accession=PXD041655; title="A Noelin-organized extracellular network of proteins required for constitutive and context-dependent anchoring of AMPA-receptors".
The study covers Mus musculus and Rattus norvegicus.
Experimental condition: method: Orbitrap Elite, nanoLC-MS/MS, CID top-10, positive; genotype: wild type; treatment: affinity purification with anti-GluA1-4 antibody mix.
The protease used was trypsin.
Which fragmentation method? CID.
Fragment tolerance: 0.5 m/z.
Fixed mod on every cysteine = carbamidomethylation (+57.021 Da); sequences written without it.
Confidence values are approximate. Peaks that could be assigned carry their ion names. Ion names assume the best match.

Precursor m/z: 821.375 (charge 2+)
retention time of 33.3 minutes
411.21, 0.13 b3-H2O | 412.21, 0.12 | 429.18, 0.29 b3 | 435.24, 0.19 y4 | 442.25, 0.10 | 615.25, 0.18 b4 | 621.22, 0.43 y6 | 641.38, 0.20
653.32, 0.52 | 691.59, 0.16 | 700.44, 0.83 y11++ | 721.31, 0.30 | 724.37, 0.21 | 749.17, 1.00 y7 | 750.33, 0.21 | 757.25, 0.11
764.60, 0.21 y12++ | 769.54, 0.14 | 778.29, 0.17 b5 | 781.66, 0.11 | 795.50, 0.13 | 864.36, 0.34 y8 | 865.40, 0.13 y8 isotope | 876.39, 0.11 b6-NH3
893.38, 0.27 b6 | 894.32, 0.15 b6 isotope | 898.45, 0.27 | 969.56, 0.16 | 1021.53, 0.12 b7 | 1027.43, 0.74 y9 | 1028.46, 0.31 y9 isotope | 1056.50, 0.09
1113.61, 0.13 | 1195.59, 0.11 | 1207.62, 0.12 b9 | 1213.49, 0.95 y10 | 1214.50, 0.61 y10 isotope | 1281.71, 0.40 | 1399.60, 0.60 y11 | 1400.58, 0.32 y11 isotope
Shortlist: {"NKWWYDKGECGAK": 0.99}
PTMs: only the fixed ones
Theoretical neutral mass: 1640.7406 Da
Bond coverage: 8 of 12
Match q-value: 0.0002